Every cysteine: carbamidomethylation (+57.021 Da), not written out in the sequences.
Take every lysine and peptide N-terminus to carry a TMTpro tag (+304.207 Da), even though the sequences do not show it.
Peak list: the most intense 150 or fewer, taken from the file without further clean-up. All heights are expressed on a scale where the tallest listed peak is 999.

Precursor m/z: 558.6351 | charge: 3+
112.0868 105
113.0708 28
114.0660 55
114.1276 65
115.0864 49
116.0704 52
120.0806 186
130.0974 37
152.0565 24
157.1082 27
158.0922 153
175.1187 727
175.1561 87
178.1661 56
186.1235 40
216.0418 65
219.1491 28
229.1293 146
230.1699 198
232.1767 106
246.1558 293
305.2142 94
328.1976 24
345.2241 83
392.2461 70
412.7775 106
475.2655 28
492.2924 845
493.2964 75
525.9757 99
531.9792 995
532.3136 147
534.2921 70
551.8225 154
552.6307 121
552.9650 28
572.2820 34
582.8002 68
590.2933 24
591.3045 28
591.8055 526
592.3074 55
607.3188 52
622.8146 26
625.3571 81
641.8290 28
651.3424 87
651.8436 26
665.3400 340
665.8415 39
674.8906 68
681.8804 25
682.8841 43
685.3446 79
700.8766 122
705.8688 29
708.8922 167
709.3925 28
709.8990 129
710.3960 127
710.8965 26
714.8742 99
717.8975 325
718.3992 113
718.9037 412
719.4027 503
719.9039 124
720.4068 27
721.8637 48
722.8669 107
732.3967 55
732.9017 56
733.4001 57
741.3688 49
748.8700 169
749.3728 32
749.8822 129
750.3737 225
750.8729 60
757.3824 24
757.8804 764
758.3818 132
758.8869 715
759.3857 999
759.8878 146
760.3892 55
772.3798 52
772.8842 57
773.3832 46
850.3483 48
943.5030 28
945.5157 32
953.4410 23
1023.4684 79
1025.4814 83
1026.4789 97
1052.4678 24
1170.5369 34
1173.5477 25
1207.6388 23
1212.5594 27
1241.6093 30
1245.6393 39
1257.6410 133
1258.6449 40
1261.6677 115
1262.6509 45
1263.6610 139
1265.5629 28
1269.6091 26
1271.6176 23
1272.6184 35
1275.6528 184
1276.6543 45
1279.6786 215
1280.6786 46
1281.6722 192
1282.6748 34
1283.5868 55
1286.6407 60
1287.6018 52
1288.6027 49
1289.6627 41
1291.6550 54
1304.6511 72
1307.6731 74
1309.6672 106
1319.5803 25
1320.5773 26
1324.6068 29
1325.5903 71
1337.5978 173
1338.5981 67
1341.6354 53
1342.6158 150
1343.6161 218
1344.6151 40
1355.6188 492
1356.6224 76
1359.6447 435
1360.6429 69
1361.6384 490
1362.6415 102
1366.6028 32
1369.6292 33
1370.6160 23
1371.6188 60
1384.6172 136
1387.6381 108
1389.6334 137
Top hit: SKY(+79.97)DFVAR
Certainty: 99%
Mass error: -0.0 ppm; Share of listed intensity explained: 25%; Cleavages seen: 7 of 7; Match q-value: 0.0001; Source protein: Epidermal growth factor receptor kinase substrate 8 (EPS8, Q12929); Position in protein: 538-545; Neutral mass: 1672.883 Da; Order taken from the database: none
Fragment matches:
y1+ +R	175.1187
y2+ +A	246.1558
y3+ +V	345.2241
y4+ +F	492.2924
y5+ +D	607.3188
y6+ +Y(+79.97)	850.3483
y7++ +K	641.8290
b1+ +S	392.2461
b2++ +K	412.7775
b3++ +Y(+79.97)	534.2921
b4++ +D	591.8055
b5++ +F	665.3400
b6++ +V	714.8742
y1-H2O+	157.1082
y1-NH3+	158.0922
y2-NH3+	229.1293
y3-NH3+	328.1976
y4-NH3+	475.2655
y5-NH3+	590.2933
b4-H2O++	582.8002
b6-H2O++	705.8688
precursor-H3PO4+++	525.9757
precursor-H2O+++	552.6307
imm(R-NH3)	112.0868
imm(F)	120.0806
imm(Y(ph))	216.0418
tag ion	305.2142
y4+ isotope	493.2964
precursor-H2O+++ isotope	552.9650
b4++ isotope	592.3074
b5++ isotope	665.8415

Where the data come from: Taxonomy: Homo sapiens. Recorded for this sample: material: cultured cancer cells; medium: RPMI-1640 with 10% FBS; extract: phosphotyrosine peptide immunoprecipitation then Fe-NTA enrichment. Peptides were produced with trypsin as the protease. Note that the data were acquired on Orbitrap Exploris 480 with HCD fragmentation.